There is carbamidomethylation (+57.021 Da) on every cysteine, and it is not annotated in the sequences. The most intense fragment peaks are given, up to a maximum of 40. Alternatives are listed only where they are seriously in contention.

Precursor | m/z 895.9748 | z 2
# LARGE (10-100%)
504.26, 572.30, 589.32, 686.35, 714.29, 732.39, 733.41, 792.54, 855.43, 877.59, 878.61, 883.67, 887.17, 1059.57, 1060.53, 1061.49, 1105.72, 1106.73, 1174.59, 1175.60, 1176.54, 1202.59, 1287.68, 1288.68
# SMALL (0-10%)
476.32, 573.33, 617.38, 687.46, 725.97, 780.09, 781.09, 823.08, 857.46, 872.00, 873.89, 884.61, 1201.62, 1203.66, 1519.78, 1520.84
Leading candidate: LGYGLLDPYLNSVNPR [0.90]
Chemical formula: C82H127N21O24
Precursor neutral mass: 1789.935 Da
Fragment assignments:
mz,ion
476.32,a5
504.26,b5
572.30,y5
573.33,y5 M+1
589.32,a6
617.38,b6
686.35,y6
687.46,y6 M+1
714.29,b7-H2O
732.39,b7
733.41,b7 M+1
887.17,precursor-H2O^2+
1059.57,y9
1105.72,b10
1174.59,y10
1175.60,y10 M+1
1201.62,b11-H2O
1202.59,b11-NH3
1203.66,b11-NH3 M+1
1287.68,y11
1288.68,b12-H2O
1519.78,b14
1520.84,b14 M+1

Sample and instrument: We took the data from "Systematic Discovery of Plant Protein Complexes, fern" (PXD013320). Organism: Ceratopteris richardii. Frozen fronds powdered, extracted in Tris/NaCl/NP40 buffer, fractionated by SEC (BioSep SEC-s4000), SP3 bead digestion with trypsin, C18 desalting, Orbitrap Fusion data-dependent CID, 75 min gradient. Recorded for this sample: run type: fraction series; material: frond extract; extract: native extract, size exclusion chromatography. The enzyme used for digestion was trypsin. Which instrument? Orbitrap Fusion. Expect fragment mass errors of up to 0.5 m/z.